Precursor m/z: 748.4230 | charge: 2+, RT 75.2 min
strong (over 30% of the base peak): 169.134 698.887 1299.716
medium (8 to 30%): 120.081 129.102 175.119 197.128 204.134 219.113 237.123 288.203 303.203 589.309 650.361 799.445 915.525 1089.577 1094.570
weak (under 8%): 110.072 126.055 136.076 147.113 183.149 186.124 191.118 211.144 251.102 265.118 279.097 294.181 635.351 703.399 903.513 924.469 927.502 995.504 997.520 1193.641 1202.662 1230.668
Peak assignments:
y14++ 698.887
a2+ 169.134
y13+ 1299.716
b2+ 197.128
y2+ 204.134
y3+ 303.203
y13++ 650.361
y11+ 1089.577
b11+ 1094.570
y1-H2O+ 129.102
int. PL-CO 183.149
b12+ 1193.641
y1+ 147.113
b3+ 294.181
y7+ 703.399
int. PL 211.144
y12+ 1202.662
y9+ 903.513
y2-H2O+ 186.124
Sequence: VPPLGESITEAVVGK (confidence 99%)
Mods: none | Explained intensity: 65% | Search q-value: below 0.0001 | Protein: Dihydrolipoyllysine-residue succinyltransferase component of 2-oxoglutarate dehydrogenase complex (sucB, Q1CZK2) | Protein positions: 7-21 | Observed mass: 1494.831 Da | Residues whose order the peaks leave open: G5-E6, S7-I8, T9-A11

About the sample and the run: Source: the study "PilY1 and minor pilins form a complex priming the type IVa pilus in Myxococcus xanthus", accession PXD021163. Species of origin: Myxococcus xanthus DK 1622. Sample conditions: strain: DK1622 derivative. Proteins were digested with trypsin. The experiment used Q Exactive as its mass spectrometer.